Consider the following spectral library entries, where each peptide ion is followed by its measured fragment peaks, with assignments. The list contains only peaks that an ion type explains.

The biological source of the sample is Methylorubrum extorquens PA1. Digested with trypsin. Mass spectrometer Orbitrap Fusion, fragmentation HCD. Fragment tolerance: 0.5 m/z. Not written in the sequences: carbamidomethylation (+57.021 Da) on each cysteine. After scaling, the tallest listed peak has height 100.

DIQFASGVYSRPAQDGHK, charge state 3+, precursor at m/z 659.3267
147.1	7	y1
201.2	81	a2
229.1	40	b2
341.1	20	y3
357.3	25	b3
455.1	10	y8^2
498.4	10	y9^2
504.2	8	b4
580.0	44	y10^2
629.2	16	y11^2
662.3	3	b6
692.4	17	y13-H2O^2
701.6	54	y13^2
736.9	37	y14^2
810.7	100	y15^2
874.6	17	y16^2
Match probability: 0.99

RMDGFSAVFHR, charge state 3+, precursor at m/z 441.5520
120.1	66	imm. F
175.2	55	y1
312.2	33	y2
403.3	11	b3
459.4	100	y3
541.4	11	y4-NH3
558.4	54	y4
559.5	20	y4 13C
607.4	25	b5
629.5	30	y5
630.4	13	y5 13C
676.4	33	b6-H2O
677.6	16	b6-H2O 13C
716.5	16	y6
717.6	9	y6 13C
765.4	30	b7
766.5	18	b7 13C
Match probability: 0.99

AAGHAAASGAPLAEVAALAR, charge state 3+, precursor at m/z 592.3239
175.1	23	y1
337.3	15	b4
347.8	16	b9^2
359.3	8	y3
383.4	29	b10^2
408.4	9	b5
430.4	30	y4
432.0	100	b11^2
488.4	37	b12^2
501.3	67	y5
505.8	68	y10^2
515.1	12	b13-H2O^2
524.1	42	b13^2
550.3	14	b7
586.6	14	precursor-H2O^3
588.4	21	b14^2
600.5	32	y6
694.6	13	b9
729.7	43	y7
730.6	15	y7 13C
765.5	55	b10 or b18^2
800.6	42	y8
808.2	8	y18-H2O^2
913.7	16	y9
1010.7	22	y10
Match probability: 0.99

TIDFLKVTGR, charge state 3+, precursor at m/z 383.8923
120.1	46	imm. F
175.1	20	y1
187.1	100	a2
197.2	7	b2-H2O
215.1	8	b2
232.1	10	y2
280.6	8	y5^2
333.2	29	y3
410.8	16	y7^2
432.3	59	y4
433.3	22	y4 13C
468.5	37	y8^2
560.5	58	y5
561.4	20	y5 13C
Match probability: 0.99

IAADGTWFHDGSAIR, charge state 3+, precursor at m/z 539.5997
120.1	12	imm. F
157.1	72	a2 or y1-H2O
159.1	21	imm. W
175.1	16	y1
185.2	53	b2
256.2	10	b3
288.4	9	y2
503.5	46	y5
504.4	7	y5 13C
545.1	39	y9^2
595.7	14	y10^2
618.5	28	y6
619.6	13	y6 13C
624.0	55	y11^2
717.2	100	y13^2
752.7	57	y14^2
755.6	40	y7
902.7	26	y8
Match probability: 0.99